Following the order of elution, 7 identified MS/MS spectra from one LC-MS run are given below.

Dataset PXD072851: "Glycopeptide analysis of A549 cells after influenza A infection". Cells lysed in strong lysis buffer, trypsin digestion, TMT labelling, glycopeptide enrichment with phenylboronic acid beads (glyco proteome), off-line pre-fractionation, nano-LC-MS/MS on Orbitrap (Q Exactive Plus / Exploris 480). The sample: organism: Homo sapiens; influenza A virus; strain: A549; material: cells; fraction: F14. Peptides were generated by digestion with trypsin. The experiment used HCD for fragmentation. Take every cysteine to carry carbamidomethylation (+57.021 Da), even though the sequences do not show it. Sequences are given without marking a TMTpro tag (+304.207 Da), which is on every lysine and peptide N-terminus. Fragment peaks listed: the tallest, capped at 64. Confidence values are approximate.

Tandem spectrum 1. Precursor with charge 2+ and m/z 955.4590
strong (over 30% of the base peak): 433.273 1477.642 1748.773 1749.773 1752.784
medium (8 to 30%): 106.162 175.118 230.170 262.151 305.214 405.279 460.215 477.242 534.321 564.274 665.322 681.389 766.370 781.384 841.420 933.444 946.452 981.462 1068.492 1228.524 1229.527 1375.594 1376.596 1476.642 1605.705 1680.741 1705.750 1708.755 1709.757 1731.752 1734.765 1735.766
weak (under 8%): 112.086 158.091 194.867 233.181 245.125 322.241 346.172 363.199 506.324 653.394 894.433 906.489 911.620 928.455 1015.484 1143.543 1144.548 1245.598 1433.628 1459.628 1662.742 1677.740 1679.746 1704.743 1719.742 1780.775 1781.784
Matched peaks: {"imm(R-NH3)": 112.086, "y1-NH3": 158.091, "y1": 175.118, "y2-NH3": 245.125, "y2": 262.151, "tag ion": 305.214, "y3-NH3": 346.172, "y3": 363.199, "a1": 405.279, "b1": 433.273, "y4-NH3": 460.215, "y4": 477.242, "a2": 506.324, "b2": 534.321, "y5": 564.274, "a3": 653.394, "y6": 665.322, "b3": 681.389, "y7": 766.370, "b4": 841.420, "y8": 894.433, "b5": 928.455, "prec-NH3++": 946.452, "y9": 981.462, "b6": 1015.484, "y10": 1068.492, "b7": 1143.543, "b7 13C": 1144.548, "y11": 1228.524, "y11 13C": 1229.527, "y12": 1375.594, "y12 13C": 1376.596, "y13": 1476.642, "y13 13C": 1477.642}
Candidate peptides:
1) QTFCSSQTTSNTSR with an M+1 precursor 99%
Modifications: only the fixed ones
Calculated mass: 1907.8968 Da
Protein: DNA-directed RNA polymerase III subunit RPC5 (POLR3E, Q9NVU0)
Taxon: Homo sapiens
Stretches of unproven order: none

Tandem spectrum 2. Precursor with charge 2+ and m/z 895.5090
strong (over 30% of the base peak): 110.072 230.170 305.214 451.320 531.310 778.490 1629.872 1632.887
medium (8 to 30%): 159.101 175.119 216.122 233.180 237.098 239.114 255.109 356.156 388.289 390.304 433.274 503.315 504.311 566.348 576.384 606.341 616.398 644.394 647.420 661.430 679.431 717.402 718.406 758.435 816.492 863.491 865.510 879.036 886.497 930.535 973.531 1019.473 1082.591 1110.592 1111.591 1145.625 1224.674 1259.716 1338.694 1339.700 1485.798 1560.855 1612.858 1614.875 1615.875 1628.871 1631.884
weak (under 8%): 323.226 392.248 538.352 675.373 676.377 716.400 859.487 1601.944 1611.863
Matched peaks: {"imm(H)": 110.072, "tag ion": 305.214, "y1": 451.320, "a2": 503.315, "b2": 531.310, "y2": 566.348, "a3": 616.398, "b3": 644.394, "y3": 679.431, "b4": 758.435, "y4": 816.492, "b5": 859.487, "prec-NH3++": 886.497, "y5": 930.535, "b6": 973.531, "a7": 1082.591, "b7": 1110.592, "b7 13C": 1111.591, "y7": 1145.625, "b9": 1338.694, "b9 13C": 1339.700}
Candidate peptides:
1) PEINTNHLDK with an M+1 precursor 99%
Modifications: only the fixed ones
Calculated mass: 1788.0027 Da
Protein: Isopentenyl-diphosphate Delta-isomerase 1 (IDI1, Q13907)
Taxon: Homo sapiens
Stretches of unproven order: P1-E2

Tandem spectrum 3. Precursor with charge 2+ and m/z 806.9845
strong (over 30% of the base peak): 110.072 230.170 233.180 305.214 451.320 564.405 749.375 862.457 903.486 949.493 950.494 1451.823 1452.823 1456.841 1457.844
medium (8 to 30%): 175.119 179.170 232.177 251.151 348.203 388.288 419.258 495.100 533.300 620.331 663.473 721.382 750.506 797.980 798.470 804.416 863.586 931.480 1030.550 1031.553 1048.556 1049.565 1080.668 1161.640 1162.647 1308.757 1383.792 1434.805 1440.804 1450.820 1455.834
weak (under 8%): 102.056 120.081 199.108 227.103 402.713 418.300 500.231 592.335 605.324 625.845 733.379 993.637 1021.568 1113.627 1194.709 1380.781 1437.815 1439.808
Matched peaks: {"imm(E)": 102.056, "tag ion": 305.214, "b1": 419.258, "y1": 451.320, "b2": 533.300, "y2": 564.405, "a3": 592.335, "b3": 620.331, "y3": 663.473, "a4": 721.382, "b4": 749.375, "y4": 750.506, "b5": 862.457, "y5": 863.586, "b6-H2O": 931.480, "b6": 949.493, "b6 13C": 950.494, "b7-H2O": 1030.550, "b7-H2O 13C": 1031.553, "b7": 1048.556, "b7 13C": 1049.565, "b8": 1161.640, "b8 13C": 1162.647}
Candidate peptides:
1) NNSELSVLK with an M+1 precursor 99%
Modifications: only the fixed ones
Calculated mass: 1610.9489 Da
Protein: Epidermal growth factor receptor kinase substrate 8 (EPS8, Q12929)
Taxon: Homo sapiens
Stretches of unproven order: none

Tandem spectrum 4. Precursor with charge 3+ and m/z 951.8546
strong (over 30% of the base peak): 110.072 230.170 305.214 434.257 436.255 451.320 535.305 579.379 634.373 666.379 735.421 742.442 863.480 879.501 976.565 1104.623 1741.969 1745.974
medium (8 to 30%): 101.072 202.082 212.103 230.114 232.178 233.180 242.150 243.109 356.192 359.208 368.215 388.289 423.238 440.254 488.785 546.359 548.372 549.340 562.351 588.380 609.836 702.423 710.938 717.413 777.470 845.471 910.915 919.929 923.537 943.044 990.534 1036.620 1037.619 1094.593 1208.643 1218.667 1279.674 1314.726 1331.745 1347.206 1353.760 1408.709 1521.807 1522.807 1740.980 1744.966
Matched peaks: {"imm(Q)": 101.072, "imm(H)": 110.072, "int. NS": 202.082, "int. TQ-H2O": 212.103, "int. TQ": 230.114, "int. QL": 242.150, "int. QN": 243.109, "tag ion": 305.214, "int. LQN": 356.192, "b1": 434.257, "y4++": 440.254, "y1": 451.320, "b2": 535.305, "y2-NH3": 562.351, "y2": 579.379, "b3": 634.373, "b4-H2O": 717.413, "b4": 735.421, "y3": 742.442, "b5-H2O": 845.471, "b5": 863.480, "y4": 879.501, "b6": 976.565, "y5-NH3": 990.534, "y6": 1094.593, "b7": 1104.623, "y7": 1208.643, "b8": 1218.667, "y8": 1279.674, "b9-NH3": 1314.726, "b9": 1331.745, "y9": 1408.709, "y10": 1521.807, "y10 13C": 1522.807}
Candidate peptides:
1) ETVTQLQNIIEANSQHYQK with an M+1 precursor 99%
Modifications: only the fixed ones
Calculated mass: 2851.5325 Da
Protein: GRIP and coiled-coil domain-containing protein 2 (GCC2, Q8IWJ2)
Taxon: Homo sapiens
Stretches of unproven order: S14-Q15

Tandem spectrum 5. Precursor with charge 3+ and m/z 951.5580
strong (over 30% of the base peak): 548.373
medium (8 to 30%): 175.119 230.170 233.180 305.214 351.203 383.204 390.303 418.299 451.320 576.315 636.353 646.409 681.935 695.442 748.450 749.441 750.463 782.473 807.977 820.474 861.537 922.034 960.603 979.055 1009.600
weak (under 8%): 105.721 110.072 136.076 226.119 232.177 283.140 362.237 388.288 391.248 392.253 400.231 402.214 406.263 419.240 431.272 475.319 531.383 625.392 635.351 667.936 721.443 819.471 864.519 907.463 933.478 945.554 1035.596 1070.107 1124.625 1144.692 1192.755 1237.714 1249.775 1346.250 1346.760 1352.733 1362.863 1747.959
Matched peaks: {"imm(H)": 110.072, "tag ion": 305.214, "a1": 390.303, "b1": 418.299, "y1": 451.320, "b2": 531.383, "y2": 548.373, "b6++": 625.392, "b3": 646.409, "b7++": 681.935, "y3": 695.442, "b8++": 750.463, "y4": 782.473, "b9++": 807.977, "b10++": 864.519, "b11++": 922.034, "prec-NH3+++": 945.554, "b12++": 979.055, "y6": 1009.600, "b13++": 1035.596, "b14-H2O++": 1070.107, "y7": 1124.625, "b5": 1192.755, "y8": 1237.714, "b6": 1249.775, "y9": 1352.733, "b7": 1362.863}
Candidate peptides:
1) IIDKNGIHDLDNISFPK with an M+1 precursor 99%
Modifications: only the fixed ones
Calculated mass: 2850.6425 Da
Protein: Proteasome subunit beta type-2 (PSMB2, P49721)
Taxon: Homo sapiens
Stretches of unproven order: K4-N5

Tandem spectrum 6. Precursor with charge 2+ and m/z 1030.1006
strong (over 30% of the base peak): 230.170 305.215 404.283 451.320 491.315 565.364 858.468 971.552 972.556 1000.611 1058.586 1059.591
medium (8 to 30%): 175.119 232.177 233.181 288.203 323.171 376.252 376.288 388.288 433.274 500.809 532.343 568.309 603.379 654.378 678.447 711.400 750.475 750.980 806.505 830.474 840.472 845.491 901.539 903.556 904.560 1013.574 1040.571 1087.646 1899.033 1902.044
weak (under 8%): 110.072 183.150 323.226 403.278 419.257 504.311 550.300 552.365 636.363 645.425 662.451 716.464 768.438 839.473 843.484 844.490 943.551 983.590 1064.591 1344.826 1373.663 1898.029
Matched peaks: {"tag ion": 305.215, "int. PPQ": 323.171, "a1": 376.288, "b1": 404.283, "y1": 451.320, "b2": 491.315, "y6++": 500.809, "int. PPQLN": 550.300, "y2": 565.364, "b3-H2O": 636.363, "b3": 654.378, "y3": 678.447, "b4": 711.400, "y4": 806.505, "a5": 830.474, "b5": 858.468, "y5": 903.556, "y5 13C": 904.560, "a6": 943.551, "b6": 971.552, "b6 13C": 972.556, "y6-NH3": 983.590, "y6": 1000.611, "b7-H2O": 1040.571, "b7": 1058.586, "b7 13C": 1059.591, "y7": 1087.646}
Candidate peptides:
1) VSYGFLSPPQLNK with an M+1 precursor 99%
Modifications: only the fixed ones
Calculated mass: 2057.1807 Da
Protein: Ectonucleotide pyrophosphatase/phosphodiesterase family member 1 (ENPP1, P22413)
Taxon: Homo sapiens
Stretches of unproven order: none

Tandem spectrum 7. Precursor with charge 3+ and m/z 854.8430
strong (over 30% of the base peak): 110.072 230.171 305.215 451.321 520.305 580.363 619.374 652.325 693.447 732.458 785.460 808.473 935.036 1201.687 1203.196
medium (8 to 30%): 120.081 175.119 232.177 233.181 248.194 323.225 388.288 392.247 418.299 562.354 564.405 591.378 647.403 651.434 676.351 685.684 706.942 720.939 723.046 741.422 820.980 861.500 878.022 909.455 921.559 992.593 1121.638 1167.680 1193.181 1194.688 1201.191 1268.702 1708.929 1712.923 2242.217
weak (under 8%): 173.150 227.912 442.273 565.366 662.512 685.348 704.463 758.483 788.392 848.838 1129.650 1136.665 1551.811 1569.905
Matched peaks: {"imm(F)": 120.081, "tag ion": 305.215, "b1": 392.247, "y1": 451.321, "b2": 520.305, "y2-H2O": 562.354, "y2": 580.363, "a3": 591.378, "b3": 619.374, "b6++": 647.403, "y3": 693.447, "a4": 704.463, "b7++": 720.939, "b4": 732.458, "b8++": 785.460, "y4": 808.473, "b9++": 820.980, "prec-NH3+++": 848.838, "b5": 861.500, "y5": 921.559, "b11++": 935.036, "y6": 992.593, "y7": 1121.638, "y8": 1268.702, "b8": 1569.905}
Candidate peptides:
1) SQVIEKFEALDIEK with an M+1 precursor 99%
Modifications: only the fixed ones
Calculated mass: 2560.4934 Da
Protein: Myosin phosphatase Rho-interacting protein (MPRIP, Q6WCQ1)
Taxon: Homo sapiens
Stretches of unproven order: none